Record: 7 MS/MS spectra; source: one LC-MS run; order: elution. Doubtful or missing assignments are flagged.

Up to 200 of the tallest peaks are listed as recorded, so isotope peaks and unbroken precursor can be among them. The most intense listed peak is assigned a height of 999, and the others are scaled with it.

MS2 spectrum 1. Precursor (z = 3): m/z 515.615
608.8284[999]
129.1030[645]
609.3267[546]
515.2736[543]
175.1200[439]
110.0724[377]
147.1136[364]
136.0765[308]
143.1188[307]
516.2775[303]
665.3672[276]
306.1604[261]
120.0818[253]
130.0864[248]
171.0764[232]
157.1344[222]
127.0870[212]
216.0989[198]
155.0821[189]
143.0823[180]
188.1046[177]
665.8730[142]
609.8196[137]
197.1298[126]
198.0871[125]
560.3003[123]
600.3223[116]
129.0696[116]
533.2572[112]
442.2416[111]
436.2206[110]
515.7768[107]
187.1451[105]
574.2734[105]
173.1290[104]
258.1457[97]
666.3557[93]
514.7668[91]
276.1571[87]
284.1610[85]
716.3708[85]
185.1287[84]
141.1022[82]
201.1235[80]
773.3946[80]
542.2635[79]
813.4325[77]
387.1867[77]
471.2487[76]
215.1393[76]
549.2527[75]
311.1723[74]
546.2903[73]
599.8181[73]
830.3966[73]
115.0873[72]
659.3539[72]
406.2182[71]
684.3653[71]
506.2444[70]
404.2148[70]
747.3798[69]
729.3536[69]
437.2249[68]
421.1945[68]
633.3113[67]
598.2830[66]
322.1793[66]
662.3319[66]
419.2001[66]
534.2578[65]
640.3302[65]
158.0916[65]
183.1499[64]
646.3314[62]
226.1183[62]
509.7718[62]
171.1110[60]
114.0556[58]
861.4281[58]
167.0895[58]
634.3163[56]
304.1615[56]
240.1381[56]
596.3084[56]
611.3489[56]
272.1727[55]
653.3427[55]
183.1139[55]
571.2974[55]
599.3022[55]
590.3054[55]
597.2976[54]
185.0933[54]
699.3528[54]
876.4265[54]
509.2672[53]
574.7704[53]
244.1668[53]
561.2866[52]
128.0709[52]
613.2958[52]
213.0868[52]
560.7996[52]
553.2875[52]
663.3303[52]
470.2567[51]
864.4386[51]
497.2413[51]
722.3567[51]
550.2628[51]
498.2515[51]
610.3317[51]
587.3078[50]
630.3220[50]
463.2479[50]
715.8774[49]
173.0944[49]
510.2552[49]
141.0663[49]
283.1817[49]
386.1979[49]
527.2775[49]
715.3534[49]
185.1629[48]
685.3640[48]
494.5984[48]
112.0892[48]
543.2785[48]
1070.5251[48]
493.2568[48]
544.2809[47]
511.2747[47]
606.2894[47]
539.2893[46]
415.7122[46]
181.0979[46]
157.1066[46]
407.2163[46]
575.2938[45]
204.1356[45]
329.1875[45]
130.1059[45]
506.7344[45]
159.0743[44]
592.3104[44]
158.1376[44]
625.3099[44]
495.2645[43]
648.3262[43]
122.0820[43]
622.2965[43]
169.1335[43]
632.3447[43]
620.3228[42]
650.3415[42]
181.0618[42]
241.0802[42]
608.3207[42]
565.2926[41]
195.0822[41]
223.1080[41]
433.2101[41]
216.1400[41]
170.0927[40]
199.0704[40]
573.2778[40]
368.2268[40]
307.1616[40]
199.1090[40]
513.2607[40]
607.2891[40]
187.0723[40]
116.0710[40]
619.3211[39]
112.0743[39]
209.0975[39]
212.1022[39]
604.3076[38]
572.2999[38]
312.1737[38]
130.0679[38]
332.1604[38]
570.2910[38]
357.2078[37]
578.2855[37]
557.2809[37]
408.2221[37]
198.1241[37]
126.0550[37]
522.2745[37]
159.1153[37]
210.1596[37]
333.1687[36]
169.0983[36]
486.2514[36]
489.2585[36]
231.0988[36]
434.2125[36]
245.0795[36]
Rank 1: NTLPTK[+14.0157]ETIEQEK
Assignment confidence: very likely
Chemical formula: C66H113N17O25; Calculated mass: 1543.8094 Da; Protein: Thymosin beta-10 (TMSB10, P63313); Residues: 27-39
Fragment ions: 608.8284 y10 2+, 129.1030 y1-H2O, 609.3267 y10 2+ iso1, 147.1136 y1, 665.3672 y11 2+, 130.0864 y1-NH3, 216.0989 b2, 188.1046 a2, 665.8730 y11 2+ iso1, 198.0871 b2-H2O, 560.3003 y9 2+, 600.3223 y10-NH3 2+, 533.2572 y4, 258.1457 y2-H2O, 276.1571 y2, 387.1867 y3-NH3, 311.1723 b3-H2O, 599.8181 y10-H2O 2+, 406.2182 y10 3+, 404.2148 y3, 747.3798 y6, 534.2578 y4 iso1, 646.3314 y5, 509.7718 y8 2+, 571.2974 b10 2+, 876.4265 y7, 509.2672 b5-H2O, 560.7996 y9 2+ iso1, 715.8774 y12 2+, 510.2552 b5-NH3, 386.1979 y3-H2O, 527.2775 b5, 329.1875 b3, 130.1059 y1-H2O iso1, 199.0704 b2-NH3, 130.0679 y2-NH3 2+

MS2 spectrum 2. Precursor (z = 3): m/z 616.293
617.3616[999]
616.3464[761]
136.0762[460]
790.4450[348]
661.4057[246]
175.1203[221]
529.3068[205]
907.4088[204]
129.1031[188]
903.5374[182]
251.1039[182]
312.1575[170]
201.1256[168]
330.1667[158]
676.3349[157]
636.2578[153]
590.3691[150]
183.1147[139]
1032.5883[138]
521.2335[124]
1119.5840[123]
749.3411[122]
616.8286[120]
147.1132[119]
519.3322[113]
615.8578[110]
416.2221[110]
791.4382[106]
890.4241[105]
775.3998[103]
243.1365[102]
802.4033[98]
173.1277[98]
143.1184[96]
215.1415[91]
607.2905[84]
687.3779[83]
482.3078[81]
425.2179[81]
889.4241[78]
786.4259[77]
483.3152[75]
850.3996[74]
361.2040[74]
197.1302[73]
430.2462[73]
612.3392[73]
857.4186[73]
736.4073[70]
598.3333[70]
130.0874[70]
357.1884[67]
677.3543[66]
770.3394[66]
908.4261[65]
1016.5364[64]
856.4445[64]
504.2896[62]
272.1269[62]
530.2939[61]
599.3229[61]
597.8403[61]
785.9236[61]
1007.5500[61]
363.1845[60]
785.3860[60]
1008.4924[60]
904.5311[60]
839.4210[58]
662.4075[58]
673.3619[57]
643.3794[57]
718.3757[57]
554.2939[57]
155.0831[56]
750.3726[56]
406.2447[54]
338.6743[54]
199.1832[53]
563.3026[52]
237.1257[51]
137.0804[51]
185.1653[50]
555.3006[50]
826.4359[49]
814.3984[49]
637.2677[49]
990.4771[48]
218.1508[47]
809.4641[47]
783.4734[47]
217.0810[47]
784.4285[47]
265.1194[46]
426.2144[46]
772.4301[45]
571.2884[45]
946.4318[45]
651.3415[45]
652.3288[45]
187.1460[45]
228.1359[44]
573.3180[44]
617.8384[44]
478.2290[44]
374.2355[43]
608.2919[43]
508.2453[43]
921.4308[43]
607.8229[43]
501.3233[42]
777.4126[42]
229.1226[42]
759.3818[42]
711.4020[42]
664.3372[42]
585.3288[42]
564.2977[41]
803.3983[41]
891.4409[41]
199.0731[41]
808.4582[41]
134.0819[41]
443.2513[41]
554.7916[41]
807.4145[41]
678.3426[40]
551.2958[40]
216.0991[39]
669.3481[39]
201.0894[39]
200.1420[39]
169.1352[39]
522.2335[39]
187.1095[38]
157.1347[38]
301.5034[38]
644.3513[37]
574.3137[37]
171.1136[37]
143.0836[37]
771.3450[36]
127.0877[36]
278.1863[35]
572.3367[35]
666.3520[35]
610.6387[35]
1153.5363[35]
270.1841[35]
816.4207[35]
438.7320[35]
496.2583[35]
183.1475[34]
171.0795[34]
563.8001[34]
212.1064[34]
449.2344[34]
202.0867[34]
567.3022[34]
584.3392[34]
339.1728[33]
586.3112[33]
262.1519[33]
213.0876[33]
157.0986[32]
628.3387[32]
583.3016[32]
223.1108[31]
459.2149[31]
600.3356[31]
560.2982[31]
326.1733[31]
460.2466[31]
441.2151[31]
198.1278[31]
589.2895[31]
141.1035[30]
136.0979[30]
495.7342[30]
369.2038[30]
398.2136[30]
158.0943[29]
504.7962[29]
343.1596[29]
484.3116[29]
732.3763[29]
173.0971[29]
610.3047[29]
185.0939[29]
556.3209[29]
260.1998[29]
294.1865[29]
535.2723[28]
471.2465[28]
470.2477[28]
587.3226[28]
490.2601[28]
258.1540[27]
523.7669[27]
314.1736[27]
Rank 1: K[+14.0157]GTDIM[+15.9949]YTGTLDC[+57.0215]WR
Assignment confidence: toss-up
Close rivals: KGTD[+14.0157]IM[+15.9949]YTGTLDC[+57.0215]WR (long shot)
Protein: ADP/ATP translocase 2 (SLC25A5, P05141); Residues: 245-259
Fragment ions, assuming the first: 136.0762 imm(Y), 175.1203 y1, 529.3068 b5, 907.4088 y7, 312.1575 TDI-H2O internal, 330.1667 TDI internal, 676.3349 b6, 636.2578 y4, 183.1147 b2-NH3, 521.2335 y3, 749.3411 y5, 416.2221 b4, 775.3998 b7-CH4SO, 850.3996 y6, 361.2040 y2, 612.3392 b6-CH4SO, 338.6743 b6 2+, 137.0804 imm(Y) iso1, 200.1420 b2, 522.2335 y3 iso1, 1153.5363 y9-H2O, 339.1728 b6 2+ iso1, 495.7342 y8-H2O 2+, 398.2136 b4-H2O, 158.0943 y1-NH3

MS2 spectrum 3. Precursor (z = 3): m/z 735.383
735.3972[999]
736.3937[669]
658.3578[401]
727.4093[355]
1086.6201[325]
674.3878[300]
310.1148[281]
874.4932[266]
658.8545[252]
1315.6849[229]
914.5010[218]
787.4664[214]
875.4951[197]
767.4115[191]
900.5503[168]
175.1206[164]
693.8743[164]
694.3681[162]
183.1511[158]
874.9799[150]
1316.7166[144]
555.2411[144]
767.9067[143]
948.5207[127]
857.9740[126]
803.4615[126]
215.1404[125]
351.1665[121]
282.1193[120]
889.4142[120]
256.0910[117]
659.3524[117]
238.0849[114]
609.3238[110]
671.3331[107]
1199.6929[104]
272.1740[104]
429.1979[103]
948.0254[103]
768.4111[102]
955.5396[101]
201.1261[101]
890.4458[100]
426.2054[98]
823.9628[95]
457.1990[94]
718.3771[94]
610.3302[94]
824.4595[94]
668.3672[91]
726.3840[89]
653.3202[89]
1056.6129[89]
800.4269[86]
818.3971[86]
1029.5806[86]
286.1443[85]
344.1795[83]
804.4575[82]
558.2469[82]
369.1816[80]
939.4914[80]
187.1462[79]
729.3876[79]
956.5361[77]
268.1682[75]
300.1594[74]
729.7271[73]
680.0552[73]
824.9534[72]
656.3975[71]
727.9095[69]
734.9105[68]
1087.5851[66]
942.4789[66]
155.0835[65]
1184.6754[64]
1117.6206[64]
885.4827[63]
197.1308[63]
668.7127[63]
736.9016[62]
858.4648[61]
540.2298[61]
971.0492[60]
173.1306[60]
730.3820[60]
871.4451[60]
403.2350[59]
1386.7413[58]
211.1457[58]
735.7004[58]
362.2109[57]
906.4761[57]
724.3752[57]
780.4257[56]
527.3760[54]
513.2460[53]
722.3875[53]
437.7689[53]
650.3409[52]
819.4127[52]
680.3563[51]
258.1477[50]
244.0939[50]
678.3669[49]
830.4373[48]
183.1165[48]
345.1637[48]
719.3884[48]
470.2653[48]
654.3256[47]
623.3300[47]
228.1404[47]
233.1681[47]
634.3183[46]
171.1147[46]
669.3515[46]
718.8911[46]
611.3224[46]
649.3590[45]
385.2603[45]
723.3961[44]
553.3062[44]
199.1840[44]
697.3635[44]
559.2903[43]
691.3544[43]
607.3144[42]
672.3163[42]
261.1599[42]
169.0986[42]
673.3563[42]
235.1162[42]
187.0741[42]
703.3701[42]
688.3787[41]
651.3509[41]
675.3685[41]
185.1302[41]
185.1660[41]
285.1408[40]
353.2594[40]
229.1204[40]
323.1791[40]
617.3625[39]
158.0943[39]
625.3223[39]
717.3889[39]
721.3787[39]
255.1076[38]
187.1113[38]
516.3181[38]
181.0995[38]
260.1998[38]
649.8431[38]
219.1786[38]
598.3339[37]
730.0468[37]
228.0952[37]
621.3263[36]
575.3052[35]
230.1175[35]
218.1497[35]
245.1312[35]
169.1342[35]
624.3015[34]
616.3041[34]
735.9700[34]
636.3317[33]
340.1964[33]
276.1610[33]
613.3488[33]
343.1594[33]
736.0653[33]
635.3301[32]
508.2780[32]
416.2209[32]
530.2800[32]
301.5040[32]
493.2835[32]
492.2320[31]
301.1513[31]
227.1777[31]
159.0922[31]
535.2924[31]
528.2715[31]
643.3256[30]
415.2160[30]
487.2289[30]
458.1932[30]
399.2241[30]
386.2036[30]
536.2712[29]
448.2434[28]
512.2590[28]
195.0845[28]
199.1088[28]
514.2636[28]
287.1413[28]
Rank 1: DGHFTLFAPTNEAFEK[+14.0157]LPR
Assignment confidence: very likely
Chemical formula: C102H150N26O29; Calculated mass: 2203.1062 Da; Protein: Periostin (POSTN, Q15063); Residues: 266-284
Fragment ions: 658.3578 y11 2+, 310.1148 b3, 874.4932 y15 2+, 658.8545 y11 2+ iso1, 1315.6849 y11, 767.4115 y13 2+, 175.1206 y1, 693.8743 y12 2+, 767.9067 y13 2+ iso1, 948.5207 y16 2+ iso1, 803.4615 y6, 282.1193 a3, 889.4142 b8, 659.3524 y11 2+ iso2, 272.1740 y2, 948.0254 y16 2+, 768.4111 y13 2+ iso2, 823.9628 y14 2+, 824.4595 y14 2+ iso1, 653.3202 b6-H2O, 818.3971 b7, 939.4914 y16-NH3 2+, 729.3876 parent-H2O 3+, 729.7271 parent-H2O 3+ iso1, 656.3975 y5, 1117.6206 y9, 540.2298 b5-H2O, 1386.7413 y12, 362.2109 FTL internal, 527.3760 y4, 437.7689 y7 2+, 650.3409 y11-NH3 2+ iso1, 654.3256 b6-H2O iso1, 649.3590 y11-H2O 2+, 385.2603 y3, 353.2594 K[+14.0157]LP internal, 158.0943 y1-NH3, 649.8431 y11-NH3 2+, 493.2835 y8-H2O 2+

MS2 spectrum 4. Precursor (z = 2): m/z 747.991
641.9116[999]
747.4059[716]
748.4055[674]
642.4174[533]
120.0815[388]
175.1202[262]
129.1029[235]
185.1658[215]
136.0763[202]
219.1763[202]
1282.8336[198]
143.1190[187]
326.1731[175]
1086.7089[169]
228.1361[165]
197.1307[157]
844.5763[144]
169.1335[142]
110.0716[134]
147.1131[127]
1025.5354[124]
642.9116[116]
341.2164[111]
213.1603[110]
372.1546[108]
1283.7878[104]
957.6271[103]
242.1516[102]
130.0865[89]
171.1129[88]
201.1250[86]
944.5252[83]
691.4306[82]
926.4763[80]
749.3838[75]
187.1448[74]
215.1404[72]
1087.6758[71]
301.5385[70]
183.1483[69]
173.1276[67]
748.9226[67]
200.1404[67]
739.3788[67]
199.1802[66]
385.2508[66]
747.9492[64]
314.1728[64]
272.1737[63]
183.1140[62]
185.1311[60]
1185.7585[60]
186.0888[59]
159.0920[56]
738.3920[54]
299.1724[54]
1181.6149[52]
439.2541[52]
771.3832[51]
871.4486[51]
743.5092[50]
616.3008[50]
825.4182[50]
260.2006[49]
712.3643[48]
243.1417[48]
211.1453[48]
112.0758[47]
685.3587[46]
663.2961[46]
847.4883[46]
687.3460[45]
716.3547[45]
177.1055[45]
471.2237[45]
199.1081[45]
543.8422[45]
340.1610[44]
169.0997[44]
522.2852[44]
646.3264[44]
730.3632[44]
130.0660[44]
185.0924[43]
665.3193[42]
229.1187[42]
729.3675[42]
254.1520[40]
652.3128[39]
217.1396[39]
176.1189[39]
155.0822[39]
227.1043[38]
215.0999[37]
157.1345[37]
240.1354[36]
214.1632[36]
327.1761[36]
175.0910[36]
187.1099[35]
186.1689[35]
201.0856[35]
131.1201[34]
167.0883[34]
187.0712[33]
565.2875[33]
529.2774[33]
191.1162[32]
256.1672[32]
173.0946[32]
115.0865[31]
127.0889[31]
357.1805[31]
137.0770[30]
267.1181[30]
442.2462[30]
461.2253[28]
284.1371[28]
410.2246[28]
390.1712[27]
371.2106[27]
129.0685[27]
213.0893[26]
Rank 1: IVPVEITISLLK[+14.0157]R
Assignment confidence: likely
Fragment ions: 641.9116 y11 2+, 642.4174 y11 2+ iso1, 175.1202 y1, 185.1658 a2, 1282.8336 y11, 326.1731 PVE internal, 1086.7089 y9, 844.5763 y7, 213.1603 b2, 957.6271 y8, 691.4306 y12 2+, 1185.7585 y10, 439.2541 PVEI internal, 743.5092 y6, 543.8422 y9 2+, 214.1632 b2 iso1, 327.1761 PVE internal iso1, 186.1689 a2 iso1

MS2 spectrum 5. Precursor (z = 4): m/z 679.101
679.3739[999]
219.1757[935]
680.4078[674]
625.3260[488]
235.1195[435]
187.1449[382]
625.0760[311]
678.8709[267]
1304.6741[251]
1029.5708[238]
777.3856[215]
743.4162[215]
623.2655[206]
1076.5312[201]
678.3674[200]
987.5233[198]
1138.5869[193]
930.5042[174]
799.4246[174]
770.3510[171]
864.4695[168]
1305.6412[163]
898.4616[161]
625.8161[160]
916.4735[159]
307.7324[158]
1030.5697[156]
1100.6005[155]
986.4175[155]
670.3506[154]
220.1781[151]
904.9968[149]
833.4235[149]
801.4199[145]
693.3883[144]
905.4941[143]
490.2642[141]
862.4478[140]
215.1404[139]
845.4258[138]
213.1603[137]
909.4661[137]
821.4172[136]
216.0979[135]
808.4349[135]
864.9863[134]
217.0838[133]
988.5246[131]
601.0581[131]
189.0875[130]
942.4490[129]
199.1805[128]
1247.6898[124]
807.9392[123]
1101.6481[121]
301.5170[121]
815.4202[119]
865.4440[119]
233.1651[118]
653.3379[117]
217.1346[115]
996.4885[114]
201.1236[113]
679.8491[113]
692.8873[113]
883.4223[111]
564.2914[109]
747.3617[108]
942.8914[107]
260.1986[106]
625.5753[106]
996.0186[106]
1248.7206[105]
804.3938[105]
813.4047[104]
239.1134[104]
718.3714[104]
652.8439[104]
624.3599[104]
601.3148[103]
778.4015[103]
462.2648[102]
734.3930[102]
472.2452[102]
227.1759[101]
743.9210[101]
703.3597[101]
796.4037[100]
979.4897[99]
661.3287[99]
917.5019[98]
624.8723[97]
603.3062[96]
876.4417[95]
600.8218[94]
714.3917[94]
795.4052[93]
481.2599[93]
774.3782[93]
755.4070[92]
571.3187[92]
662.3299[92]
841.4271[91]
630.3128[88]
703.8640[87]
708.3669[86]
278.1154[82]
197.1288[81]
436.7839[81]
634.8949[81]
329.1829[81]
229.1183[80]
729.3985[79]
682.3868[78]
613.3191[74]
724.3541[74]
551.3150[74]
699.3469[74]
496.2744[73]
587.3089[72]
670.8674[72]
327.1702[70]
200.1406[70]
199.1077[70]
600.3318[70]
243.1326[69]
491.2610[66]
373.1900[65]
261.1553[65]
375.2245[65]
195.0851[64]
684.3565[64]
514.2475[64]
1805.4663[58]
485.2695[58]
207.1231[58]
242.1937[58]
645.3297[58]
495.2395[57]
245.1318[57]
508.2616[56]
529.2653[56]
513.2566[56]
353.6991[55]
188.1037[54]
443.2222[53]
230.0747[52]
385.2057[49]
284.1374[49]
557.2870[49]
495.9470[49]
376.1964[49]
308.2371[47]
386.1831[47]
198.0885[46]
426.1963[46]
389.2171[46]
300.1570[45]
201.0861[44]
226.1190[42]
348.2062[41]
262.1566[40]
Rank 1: TDPHLC[+57.0215]DFLETHFLDEEVK[+14.0157]LIK
Assignment confidence: long shot
Fragment ions: 625.3260 y20 4+ iso1, 187.1449 y3 2+, 625.0760 y20 4+, 743.4162 y12 2+, 799.4246 y13-NH3 2+, 864.4695 y14 2+, 307.7324 y5 2+, 986.4175 b8, 693.3883 y11 2+ iso1, 808.4349 y13 2+ iso1, 217.0838 b2, 189.0875 a2, 807.9392 y13 2+, 692.8873 y11 2+, 260.1986 y2, 625.5753 y20 4+ iso2, 624.3599 y10 2+, 462.2648 y11 3+, 743.9210 y12 2+ iso1, 436.7839 y7 2+, 495.9470 y12 3+, 308.2371 y5 2+ iso1

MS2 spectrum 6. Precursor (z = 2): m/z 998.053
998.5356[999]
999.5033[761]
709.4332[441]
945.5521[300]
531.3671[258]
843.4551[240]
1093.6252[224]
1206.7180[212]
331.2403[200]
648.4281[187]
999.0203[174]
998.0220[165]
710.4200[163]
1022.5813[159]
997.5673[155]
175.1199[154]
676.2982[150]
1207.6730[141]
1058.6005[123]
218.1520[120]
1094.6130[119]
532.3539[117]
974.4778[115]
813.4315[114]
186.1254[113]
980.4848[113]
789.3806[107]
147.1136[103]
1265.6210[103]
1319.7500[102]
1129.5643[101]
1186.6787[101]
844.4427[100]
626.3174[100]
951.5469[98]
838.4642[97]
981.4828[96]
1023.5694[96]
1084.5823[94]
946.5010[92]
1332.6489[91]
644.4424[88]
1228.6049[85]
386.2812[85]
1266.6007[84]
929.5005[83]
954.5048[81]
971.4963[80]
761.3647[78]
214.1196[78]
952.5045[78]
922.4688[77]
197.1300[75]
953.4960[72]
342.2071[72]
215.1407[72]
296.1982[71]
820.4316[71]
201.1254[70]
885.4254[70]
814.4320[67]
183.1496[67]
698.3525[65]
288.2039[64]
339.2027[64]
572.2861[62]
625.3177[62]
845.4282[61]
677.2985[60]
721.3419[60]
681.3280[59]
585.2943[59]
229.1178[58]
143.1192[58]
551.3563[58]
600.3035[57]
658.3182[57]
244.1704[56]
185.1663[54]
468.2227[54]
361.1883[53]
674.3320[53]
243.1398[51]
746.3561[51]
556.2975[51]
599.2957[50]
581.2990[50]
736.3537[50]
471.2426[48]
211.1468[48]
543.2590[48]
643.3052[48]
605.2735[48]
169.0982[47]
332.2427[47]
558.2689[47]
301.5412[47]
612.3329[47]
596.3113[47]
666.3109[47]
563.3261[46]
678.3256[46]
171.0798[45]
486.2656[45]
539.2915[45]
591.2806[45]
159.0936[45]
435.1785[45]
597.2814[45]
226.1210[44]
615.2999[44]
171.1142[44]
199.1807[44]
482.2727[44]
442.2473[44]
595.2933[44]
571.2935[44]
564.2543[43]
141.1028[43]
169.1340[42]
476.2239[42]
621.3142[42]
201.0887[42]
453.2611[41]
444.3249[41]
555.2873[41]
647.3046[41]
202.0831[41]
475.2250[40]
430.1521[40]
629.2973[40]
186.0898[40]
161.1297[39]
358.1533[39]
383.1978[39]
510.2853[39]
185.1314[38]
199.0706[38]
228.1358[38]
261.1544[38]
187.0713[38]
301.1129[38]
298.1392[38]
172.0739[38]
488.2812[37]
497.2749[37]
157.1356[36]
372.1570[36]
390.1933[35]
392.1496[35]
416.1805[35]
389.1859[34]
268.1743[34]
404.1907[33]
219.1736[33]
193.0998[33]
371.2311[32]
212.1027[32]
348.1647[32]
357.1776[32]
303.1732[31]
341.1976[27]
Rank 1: NVFDEAILAALEPPEPK[+14.0157]K
Assignment confidence: very likely
Chemical formula: C92H147N21O28; Calculated mass: 1994.0724 Da; Protein: Cell division control protein 42 homolog (CDC42, P60953); Residues: 167-184
Fragment ions: 709.4332 y6, 1093.6252 y10, 1206.7180 y11, 1022.5813 y9, 676.2982 b6, 186.1254 a2, 789.3806 b7, 147.1136 y1, 951.5469 y8, 838.4642 y7, 386.2812 y3, 214.1196 b2, 885.4254 b8-NH3, 677.2985 b6 iso1, 361.1883 b3, 476.2239 b4, 392.1496 FDE internal

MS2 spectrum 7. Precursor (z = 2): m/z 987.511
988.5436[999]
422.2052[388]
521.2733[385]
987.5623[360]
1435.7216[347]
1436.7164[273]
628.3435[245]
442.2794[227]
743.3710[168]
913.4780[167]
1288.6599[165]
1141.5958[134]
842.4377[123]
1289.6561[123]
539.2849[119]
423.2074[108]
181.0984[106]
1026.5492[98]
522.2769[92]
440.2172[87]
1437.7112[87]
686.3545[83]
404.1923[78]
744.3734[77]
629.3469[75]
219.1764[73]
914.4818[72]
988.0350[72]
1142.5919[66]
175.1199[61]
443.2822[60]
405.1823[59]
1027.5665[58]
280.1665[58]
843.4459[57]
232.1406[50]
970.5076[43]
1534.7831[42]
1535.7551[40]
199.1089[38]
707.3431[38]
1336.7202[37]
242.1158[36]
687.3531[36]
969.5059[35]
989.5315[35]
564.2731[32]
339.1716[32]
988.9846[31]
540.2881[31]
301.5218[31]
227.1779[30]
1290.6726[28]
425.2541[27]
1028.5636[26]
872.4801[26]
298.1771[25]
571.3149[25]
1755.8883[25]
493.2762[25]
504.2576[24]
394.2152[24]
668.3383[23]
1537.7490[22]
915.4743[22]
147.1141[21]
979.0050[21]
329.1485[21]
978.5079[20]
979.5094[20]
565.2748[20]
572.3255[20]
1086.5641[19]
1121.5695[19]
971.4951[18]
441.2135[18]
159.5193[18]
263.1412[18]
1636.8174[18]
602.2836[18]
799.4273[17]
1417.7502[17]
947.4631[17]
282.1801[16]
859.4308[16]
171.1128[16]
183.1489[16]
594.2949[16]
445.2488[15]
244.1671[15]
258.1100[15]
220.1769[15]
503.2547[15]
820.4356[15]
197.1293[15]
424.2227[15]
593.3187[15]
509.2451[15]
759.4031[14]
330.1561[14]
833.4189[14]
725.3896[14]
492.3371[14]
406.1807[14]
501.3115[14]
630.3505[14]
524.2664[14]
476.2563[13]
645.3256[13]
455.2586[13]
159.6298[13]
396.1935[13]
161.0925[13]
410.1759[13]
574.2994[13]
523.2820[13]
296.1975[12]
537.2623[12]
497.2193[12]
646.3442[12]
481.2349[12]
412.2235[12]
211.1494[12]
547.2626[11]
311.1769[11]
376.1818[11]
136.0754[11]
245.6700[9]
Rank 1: [+27.9949]-VNPTVFFDIAVDGEPLGR
Assignment confidence: very likely
Chemical formula: C90H136N22O28; Calculated mass: 1972.9894 Da; Protein: Peptidyl-prolyl cis-trans isomerase A (PPIA, P62937); Residues: 2-19
Fragment ions: 422.2052 b4-H2O, 521.2733 b5-H2O, 1435.7216 y13, 1436.7164 y13 iso1, 628.3435 y6, 442.2794 y4, 743.3710 y7, 913.4780 y9, 1288.6599 y12, 1141.5958 y11, 842.4377 y8, 1289.6561 y12 iso1, 539.2849 b5, 423.2074 b4-H2O iso1, 181.0984 PT-H2O internal, 1026.5492 y10, 522.2769 b5-H2O iso1, 440.2172 b4, 1437.7112 y13 iso2, 686.3545 b6, 744.3734 y7 iso1, 629.3469 y6 iso1, 914.4818 y9 iso1, 1142.5919 y11 iso1, 175.1199 y1, 443.2822 y4 iso1, 280.1665 PTV-H2O internal, 843.4459 y8 iso1, 232.1406 y2, 1534.7831 y14, 199.1089 PT internal, 707.3431 PTVFFD internal, 242.1158 b2, 687.3531 b6 iso1, 339.1716 b3, 540.2881 b5 iso1, 425.2541 y4-NH3, 298.1771 PTV internal, 571.3149 y5, 394.2152 VFF internal, 668.3383 b6-H2O, 979.0050 parent-H2O 2+ iso1, 978.5079 parent-H2O 2+, 979.5094 parent-H2O 2+ iso2, 171.1128 AV internal, 445.2488 PTVF internal, 509.2451 VFFD internal, 759.4031 y14-NH3 2+, 833.4189 b7, 630.3505 y6 iso2, 410.1759 FFD internal, 523.2820 b5-H2O iso2, 412.2235 a4, 311.1769 a3

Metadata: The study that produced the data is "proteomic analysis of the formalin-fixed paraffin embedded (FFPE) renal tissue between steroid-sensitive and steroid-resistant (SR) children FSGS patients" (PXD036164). The sample derives from Homo sapiens. Pediatric focal segmental glomerulosclerosis patients were compared by steroid response to find proteins and pathways linked to steroid resistance. Formalin-fixed paraffin-embedded renal biopsies from steroid-sensitive and steroid-resistant patients were profiled by label-free LC-MS/MS proteomics. Sample conditions: material: kidney biopsy, formalin-fixed paraffin-embedded; clinical group: focal segmental glomerulosclerosis (children). The sample was digested using trypsin. The fragmentation method was HCD, and the measurements were made on Q Exactive HF.